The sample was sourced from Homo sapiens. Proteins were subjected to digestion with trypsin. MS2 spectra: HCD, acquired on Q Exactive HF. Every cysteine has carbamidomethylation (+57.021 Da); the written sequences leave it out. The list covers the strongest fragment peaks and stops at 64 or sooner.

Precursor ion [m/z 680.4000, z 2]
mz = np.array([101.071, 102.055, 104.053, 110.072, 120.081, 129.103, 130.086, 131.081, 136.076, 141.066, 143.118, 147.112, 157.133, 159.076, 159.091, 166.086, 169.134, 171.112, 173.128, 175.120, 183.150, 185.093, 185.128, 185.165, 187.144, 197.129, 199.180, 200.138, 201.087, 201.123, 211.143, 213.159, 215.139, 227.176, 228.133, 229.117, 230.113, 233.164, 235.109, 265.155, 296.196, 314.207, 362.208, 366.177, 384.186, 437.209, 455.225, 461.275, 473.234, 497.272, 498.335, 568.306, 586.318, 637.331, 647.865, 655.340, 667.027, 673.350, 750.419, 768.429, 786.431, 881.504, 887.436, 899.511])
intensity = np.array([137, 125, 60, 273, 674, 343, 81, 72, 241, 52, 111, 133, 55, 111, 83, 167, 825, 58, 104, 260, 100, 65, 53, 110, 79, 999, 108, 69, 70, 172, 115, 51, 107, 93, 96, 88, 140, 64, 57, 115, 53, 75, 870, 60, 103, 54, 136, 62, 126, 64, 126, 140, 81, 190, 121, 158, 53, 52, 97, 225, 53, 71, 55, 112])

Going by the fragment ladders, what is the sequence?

The uncharged mass of the precursor at m/z 680.4000 (2+) is 1358.785 Da.

y ions in order from the C-terminus, measured from water plus a proton (19.018):
y1 166.086: +147.068 = F
y2 265.155: +99.069 = V
y3 362.208: +97.053 = P
y4 461.275: +99.067 = V
From the last y ion up to MH+: 898.52 = an open gap

b series from the N-terminal end, starting value H+ (1.007):
b2 159.076: +158.069 = a gap that may be A + S, or G + T (this step gives no order)
b3 230.113: +71.037 = A
b? 473.234: +243.121 = a gap that may be D + K, or R + S (this step gives no order)
b? 586.318: +113.084 = L/I
b? 673.350: +87.032 = S
b? 786.431: +113.081 = L/I
b? 899.511: +113.080 = L/I

The steps fix {158.069}A{243.121}LSLLVPVF, where a mass stands for residues that they leave open. Any L could be I.

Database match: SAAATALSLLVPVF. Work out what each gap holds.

Gap 158.069 -> SA (158.069)
Gap 243.121 -> ATA (243.122)
The whole peptide comes to 1358.781 Da, against 1358.785 measured.

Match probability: 0.99
What each peak is: 120.081 = Imm-F; 131.081 = a2; 141.066 = b2-H2O; 159.076 = b2; 166.086 = y1; 230.113 = b3; 265.155 = y2; 296.196 = int(VPV); 314.207 = int(LSL); 362.208 = y3; 384.186 = b5-H2O; 455.225 = b6-H2O; 461.275 = y4; 473.234 = b6; 568.306 = b7-H2O; 586.318 = b7; 655.340 = b8-H2O; 673.350 = b8; 768.429 = b9-H2O; 786.431 = b9; 881.504 = b10-H2O; 899.511 = b10